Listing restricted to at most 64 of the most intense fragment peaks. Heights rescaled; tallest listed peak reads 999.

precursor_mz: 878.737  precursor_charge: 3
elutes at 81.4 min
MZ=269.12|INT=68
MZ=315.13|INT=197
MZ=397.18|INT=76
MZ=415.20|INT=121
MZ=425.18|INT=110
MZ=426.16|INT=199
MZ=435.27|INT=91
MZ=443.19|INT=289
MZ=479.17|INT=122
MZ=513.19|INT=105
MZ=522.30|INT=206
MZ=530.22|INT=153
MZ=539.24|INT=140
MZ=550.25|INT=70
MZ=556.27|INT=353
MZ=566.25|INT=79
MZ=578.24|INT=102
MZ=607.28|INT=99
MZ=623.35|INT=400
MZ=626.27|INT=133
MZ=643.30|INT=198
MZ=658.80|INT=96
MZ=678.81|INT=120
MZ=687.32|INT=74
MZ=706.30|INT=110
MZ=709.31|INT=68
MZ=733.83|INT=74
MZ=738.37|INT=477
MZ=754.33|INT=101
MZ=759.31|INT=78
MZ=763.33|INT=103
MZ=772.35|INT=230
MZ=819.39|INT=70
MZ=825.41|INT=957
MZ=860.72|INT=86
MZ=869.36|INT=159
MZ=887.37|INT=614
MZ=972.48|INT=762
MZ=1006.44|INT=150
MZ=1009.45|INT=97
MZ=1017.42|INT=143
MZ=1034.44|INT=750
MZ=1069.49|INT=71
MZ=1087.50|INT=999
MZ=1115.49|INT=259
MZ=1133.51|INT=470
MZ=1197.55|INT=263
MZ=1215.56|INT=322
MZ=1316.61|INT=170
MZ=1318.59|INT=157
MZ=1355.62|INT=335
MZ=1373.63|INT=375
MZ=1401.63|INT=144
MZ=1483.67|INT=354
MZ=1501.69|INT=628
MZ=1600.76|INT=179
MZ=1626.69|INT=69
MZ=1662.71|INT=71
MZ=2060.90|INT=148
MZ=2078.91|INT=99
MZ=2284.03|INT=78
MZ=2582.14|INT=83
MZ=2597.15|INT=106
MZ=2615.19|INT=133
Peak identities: 435.27 is y3+ +FIR, 522.30 is y4+ +S, 623.35 is y5+ +T, 738.37 is y6+ +D, 825.41 is y7+ +S, 972.48 is y8+ +F, 1087.50 is y9+ +D, 1215.56 is y10+ +Q, 1316.61 is y11+ +T, 658.80 is y11++, 1373.63 is y12+ +G, 687.32 is y12++, 1501.69 is y13+ +Q, 1600.76 is y14+ +V, 2078.91 is y18+, 315.13 is b3+ +QDA, 443.19 is b4+ +Q, 556.27 is b5+ +L, 643.30 is b6+ +S, 772.35 is b7+ +E, 887.37 is b8+ +D, 1034.44 is b9+ +F, 1133.51 is b10+ +V, 1318.59 is b12+ +QG, 1662.71 is b15+ +TQD, 1069.49 is y9-H2O+, 1197.55 is y10-H2O+, 1355.62 is y12-H2O+, 678.81 is y12-NH3++, 1483.67 is y13-H2O+, 2060.90 is y18-H2O+, 425.18 is b4-H2O+, 426.16 is b4-NH3+, 539.24 is b5-NH3+, 626.27 is b6-NH3+, 754.33 is b7-H2O+, 869.36 is b8-H2O+, 1017.42 is b9-NH3+, 1115.49 is b10-H2O+, 1401.63 is b13-H2O+, 1006.44 is a9+, 479.17 is int. SEDF
Proposed peptide: QDAQLSEDFVQGTQDFSDTSFIR
Assignment confidence: almost certain
Elemental formula: C113H168N30O43; Calculated monoisotopic mass: 2633.1882 Da; Explained intensity: 86%; Neutral mass: 2633.189 Da

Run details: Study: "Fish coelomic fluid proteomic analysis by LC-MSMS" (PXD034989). Protein cleavage by trypsin. The measurements were made on timsTOF Pro.